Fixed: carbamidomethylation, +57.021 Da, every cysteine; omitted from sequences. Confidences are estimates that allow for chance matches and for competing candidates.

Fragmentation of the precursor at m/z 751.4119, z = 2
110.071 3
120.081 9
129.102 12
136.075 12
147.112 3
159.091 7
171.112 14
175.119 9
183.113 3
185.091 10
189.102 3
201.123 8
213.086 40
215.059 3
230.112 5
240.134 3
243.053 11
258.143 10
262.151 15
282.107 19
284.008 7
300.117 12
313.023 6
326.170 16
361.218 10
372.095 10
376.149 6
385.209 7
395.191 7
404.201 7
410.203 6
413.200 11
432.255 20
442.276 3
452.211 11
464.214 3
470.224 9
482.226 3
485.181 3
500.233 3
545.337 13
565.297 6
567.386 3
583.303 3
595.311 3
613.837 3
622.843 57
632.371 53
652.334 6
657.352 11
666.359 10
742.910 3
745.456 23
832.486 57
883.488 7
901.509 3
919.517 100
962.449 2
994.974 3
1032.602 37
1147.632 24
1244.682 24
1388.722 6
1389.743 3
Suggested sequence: LGSPDLSSLSLAVSR
Confidence in the match: 99%
Competing matches: -
Mods: none
Monoisotopic mass: 1500.8148 Da
Intensity explained: 81%
Bond coverage: 14 of 14
Protein's organism: Homo sapiens
Stretches of unproven order: none
Fragment matches:
| m/z | ion |
|---|---|
| 175.119 | y1 +R |
| 262.151 | y2 +S |
| 361.218 | y3 +V |
| 432.255 | y4 +A |
| 545.337 | y5 +L |
| 632.371 | y6 +S |
| 745.456 | y7 +L |
| 832.486 | y8 +S |
| 919.517 | y9 +S |
| 1032.602 | y10 +L |
| 1147.632 | y11 +D |
| 1244.682 | y12 +P |
| 622.843 | y12++ |
| 666.359 | y13++ +S |
| 1388.722 | y14 +G |
| 171.112 | b2 +LG |
| 258.143 | b3 +S |
| 470.224 | b5 +PD |
| 583.303 | b6 +L |
| 901.509 | y9-H2O |
| 613.837 | y12-H2O++ |
| 657.352 | y13-H2O++ |
| 240.134 | b3-H2O |
| 452.211 | b5-H2O |
| 565.297 | b6-H2O |
| 652.334 | b7-H2O |
| 183.113 | int(LS-H2O) |
| 185.091 | int(SP) |
| 201.123 | int(LS) |
| 213.086 | int(PD) |
| 282.107 | int(SPD-H2O) |
| 300.117 | int(SPD) |
| 326.170 | int(PDL) |
| 413.200 | int(SPDL) |
| 500.233 | int(PDLSS) |

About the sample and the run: Species: Homo sapiens. MS2 fragmentation method: HCD.